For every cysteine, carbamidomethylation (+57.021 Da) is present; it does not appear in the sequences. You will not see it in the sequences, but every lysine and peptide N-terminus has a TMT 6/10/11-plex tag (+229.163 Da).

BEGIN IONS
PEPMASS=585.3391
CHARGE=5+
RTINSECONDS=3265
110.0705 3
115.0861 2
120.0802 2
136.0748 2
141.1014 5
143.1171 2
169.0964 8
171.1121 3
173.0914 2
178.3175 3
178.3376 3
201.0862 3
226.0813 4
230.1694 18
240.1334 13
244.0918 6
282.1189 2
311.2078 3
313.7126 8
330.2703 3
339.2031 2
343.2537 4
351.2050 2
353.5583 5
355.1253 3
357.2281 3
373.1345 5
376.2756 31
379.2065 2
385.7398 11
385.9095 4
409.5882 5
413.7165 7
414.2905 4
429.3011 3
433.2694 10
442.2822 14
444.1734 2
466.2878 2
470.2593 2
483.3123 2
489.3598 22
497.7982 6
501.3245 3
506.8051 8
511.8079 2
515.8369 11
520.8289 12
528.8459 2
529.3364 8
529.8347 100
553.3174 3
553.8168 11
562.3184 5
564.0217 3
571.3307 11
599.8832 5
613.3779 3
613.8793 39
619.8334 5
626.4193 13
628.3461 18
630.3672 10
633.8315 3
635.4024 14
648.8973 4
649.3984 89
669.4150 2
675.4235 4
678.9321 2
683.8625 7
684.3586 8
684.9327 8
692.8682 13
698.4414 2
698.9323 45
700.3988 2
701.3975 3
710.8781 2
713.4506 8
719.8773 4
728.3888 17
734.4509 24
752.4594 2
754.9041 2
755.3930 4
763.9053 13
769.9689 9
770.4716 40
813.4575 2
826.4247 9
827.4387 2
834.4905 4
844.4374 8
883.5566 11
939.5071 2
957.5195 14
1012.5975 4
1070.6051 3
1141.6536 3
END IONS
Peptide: LASEAKPAAVAAENEEIGSHIK
Match probability: 90%
Modified residues: only the fixed ones; Elemental formula: C120[13C]12H219N30[15N]3O40; Theoretical neutral mass: 2921.6431 Da; Error: +5.5 ppm; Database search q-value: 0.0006; Protein match: Talin-1 (TLN1, Q9Y490); Location: 1896-1917; Species: Homo sapiens
Explained peaks: [(376.2756, "y1"), (489.3598, "y2"), (626.4193, "y3"), (313.7126, "y3^2+"), (713.4506, "y4"), (357.2281, "y4^2+"), (770.4716, "y5"), (385.7398, "y5^2+"), (883.5566, "y6"), (442.2822, "y6^2+"), (1012.5975, "y7"), (506.8051, "y7^2+"), (571.3307, "y8^2+"), (628.3461, "y9^2+"), (692.8682, "y10^2+"), (728.3888, "y11^2+"), (763.9053, "y12^2+"), (343.2537, "b1"), (414.2905, "b2"), (501.3245, "b3"), (630.3672, "b4"), (701.3975, "b5"), (529.8347, "b6^2+"), (613.8793, "b8^2+"), (649.3984, "b9^2+"), (698.9323, "b10^2+"), (734.4509, "b11^2+"), (769.9689, "b12^2+"), (834.4905, "b13^2+"), (752.4594, "y5-H2O"), (497.7982, "y7-H2O^2+"), (562.3184, "y8-H2O^2+"), (619.8334, "y9-NH3^2+"), (683.8625, "y10-H2O^2+"), (684.3586, "y10-NH3^2+"), (719.8773, "y11-NH3^2+"), (754.9041, "y12-H2O^2+"), (755.3930, "y12-NH3^2+"), (483.3123, "b3-H2O"), (520.8289, "b6-H2O^2+"), (141.1014, "internal PA-CO"), (143.1171, "internal AV-CO"), (169.0964, "internal PA"), (171.1121, "internal AV"), (173.0914, "internal EA-CO"), (201.0862, "internal EA"), (226.0813, "internal EN-H2O"), (240.1334, "internal PAA"), (244.0918, "internal EN"), (282.1189, "internal GSH"), (339.2031, "internal PAAV"), (355.1253, "internal ENE-H2O"), (373.1345, "internal ENE"), (429.3011, "internal AK"), (444.1734, "internal AENE"), (110.0705, "Imm-H"), (230.1694, "tag ion")]

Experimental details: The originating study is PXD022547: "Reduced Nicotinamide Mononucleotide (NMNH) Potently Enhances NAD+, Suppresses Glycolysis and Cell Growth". Sample from Homo sapiens. Experimental condition: material: cultured cells. enzyme=trypsin. Instrument: Orbitrap Fusion Lumos; fragmentation: HCD.